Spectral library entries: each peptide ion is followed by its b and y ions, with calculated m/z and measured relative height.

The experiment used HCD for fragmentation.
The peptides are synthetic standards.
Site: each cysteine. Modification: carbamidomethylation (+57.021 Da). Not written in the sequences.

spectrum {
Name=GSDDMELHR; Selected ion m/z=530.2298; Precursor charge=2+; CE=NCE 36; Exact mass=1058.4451
# mass/charge	INTENSITY	ion
145.061	430	b2
175.119	1000	y1
312.178	550	y2
375.115	230	b4
425.262	520	y3
458.203	170	y7++
554.305	900	y4
685.345	750	y5
800.372	800	y6
915.399	500	y7
}

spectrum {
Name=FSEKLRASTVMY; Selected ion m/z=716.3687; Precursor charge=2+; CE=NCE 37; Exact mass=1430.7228
# mass/charge	INTENSITY	ion
182.081	1000	y1
235.108	286	b2
313.122	393	y2
364.150	36	b3
416.737	36	b7++
460.253	107	b8++
510.777	179	b9++
560.311	119	b10++
605.329	71	b5
761.430	202	b6
827.408	131	y7
832.468	71	b7
919.500	83	b8
940.492	238	y8
1020.547	536	b9
1068.587	226	y9
1119.616	428	b10
1197.630	155	y10
1250.656	107	b11
1284.662	119	y11
}

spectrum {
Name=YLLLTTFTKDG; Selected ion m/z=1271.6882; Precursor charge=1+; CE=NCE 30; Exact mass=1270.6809
# mass/charge	INTENSITY	ion
277.155	920	b2
319.161	300	y3
390.239	1000	b3
420.209	300	y4
503.323	170	b4
567.277	260	y5
604.370	150	b5
668.325	350	y6
769.373	360	y7
882.457	180	y8
995.541	150	y9
1196.656	240	b10
}

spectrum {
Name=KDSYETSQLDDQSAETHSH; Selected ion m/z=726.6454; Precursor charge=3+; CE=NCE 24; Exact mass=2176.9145
# mass/charge	INTENSITY	ion
156.077	138	y1
243.109	138	y2
244.129	103	b2
331.161	34	b3
341.151	138	y6++
380.168	172	y3
384.667	241	y7++
448.696	207	y8++
470.206	103	b8++
481.215	310	y4
494.225	103	b4
506.210	276	y9++
526.748	103	b9++
563.723	207	y10++
584.262	103	b10++
610.258	414	y5
620.265	207	y11++
623.267	310	b5
641.775	172	b11++
681.295	621	y6
684.295	69	y12++
705.805	138	b12++
724.315	310	b6
727.811	138	y13++
749.321	276	b13++
768.327	1000	y7
778.335	138	y14++
811.347	172	b7
842.856	69	y15++
849.360	34	b15++
896.386	138	y8
924.388	69	y16++
939.405	552	b8
967.904	103	y17++
968.414	103	b17++
1011.413	207	y9
1011.930	34	b18++
1025.417	172	y18++
1052.490	172	b9
1126.440	276	y10
1167.516	138	b10
1239.524	69	y11
1282.543	103	b11
}